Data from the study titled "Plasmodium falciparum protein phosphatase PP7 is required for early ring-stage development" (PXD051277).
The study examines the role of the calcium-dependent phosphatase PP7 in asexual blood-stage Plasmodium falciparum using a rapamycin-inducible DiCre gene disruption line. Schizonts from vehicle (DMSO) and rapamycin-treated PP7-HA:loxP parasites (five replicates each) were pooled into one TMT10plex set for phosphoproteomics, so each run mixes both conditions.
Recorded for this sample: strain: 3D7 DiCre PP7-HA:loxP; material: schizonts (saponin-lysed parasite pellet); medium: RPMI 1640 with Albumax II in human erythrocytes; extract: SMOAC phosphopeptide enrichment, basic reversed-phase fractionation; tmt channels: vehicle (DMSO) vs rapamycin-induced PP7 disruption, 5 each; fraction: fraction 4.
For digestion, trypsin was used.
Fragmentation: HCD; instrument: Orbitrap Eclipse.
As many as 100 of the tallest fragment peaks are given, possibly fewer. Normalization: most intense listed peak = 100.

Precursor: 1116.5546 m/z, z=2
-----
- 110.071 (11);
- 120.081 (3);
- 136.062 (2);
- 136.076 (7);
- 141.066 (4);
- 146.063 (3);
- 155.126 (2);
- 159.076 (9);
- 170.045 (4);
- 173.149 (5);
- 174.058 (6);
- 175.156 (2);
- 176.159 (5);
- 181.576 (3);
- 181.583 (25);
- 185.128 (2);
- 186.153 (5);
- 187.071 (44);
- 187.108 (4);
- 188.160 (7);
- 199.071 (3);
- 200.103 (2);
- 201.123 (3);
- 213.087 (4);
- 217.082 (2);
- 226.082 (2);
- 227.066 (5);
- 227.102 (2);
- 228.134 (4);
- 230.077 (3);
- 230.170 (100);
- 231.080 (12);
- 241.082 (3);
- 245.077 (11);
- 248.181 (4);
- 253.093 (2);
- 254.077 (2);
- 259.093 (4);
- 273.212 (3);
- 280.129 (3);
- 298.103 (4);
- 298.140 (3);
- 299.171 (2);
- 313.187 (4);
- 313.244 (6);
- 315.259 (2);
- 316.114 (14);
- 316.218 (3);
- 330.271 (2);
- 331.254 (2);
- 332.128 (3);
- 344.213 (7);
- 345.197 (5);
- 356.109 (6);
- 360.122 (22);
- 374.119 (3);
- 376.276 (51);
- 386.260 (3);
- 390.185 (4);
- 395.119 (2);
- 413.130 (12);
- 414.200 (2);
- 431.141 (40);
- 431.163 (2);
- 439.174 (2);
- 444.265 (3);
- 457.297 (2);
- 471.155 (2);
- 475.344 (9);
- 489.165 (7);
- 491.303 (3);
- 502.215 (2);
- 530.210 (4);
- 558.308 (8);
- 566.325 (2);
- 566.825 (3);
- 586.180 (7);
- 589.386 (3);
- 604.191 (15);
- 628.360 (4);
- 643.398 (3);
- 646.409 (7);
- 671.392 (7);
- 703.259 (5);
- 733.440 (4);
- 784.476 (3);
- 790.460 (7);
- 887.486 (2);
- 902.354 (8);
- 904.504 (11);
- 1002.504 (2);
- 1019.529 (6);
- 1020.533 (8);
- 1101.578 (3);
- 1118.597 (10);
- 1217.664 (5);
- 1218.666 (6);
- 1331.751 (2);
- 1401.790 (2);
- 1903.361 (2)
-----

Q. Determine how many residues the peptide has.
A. Its length is 19 residues.

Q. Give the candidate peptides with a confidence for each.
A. [Acetyl]-MGEEDVQALVVDNGSGNVK[TMT6plex], firm, 99%

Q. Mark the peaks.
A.
146.063	a1
174.058	b1
230.170	tag ion
231.080	b2
298.103	int. GEE-H2O
299.171	int. VQA
313.187	int. QAL
316.114	int. GEE
332.128	a3
356.109	int. EED-H2O
360.122	b3
374.119	int. EED
376.276	y1
414.200	int. DVQA
431.141	int. GEED
471.155	b4-H2O
475.344	y2
489.165	b4
586.180	b5-H2O
589.386	y3
604.191	b5
646.409	y4
703.259	b6
733.440	y5
790.460	y6
887.486	y7-NH3
902.354	b8
904.504	y7
1002.504	y8-NH3
1019.529	y8
1020.533	y8 13C
1101.578	y9-NH3
1118.597	y9
1217.664	y10
1218.666	y10 13C
1401.790	y12

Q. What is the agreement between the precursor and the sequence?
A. Theoretical m/z 1116.5544; mass error +0.2 ppm.

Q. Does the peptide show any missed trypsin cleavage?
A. No, none.

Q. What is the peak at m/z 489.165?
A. m/z: 489.165 | Ion: b4 | Description: the first 4 residues (MGEE), charge 1+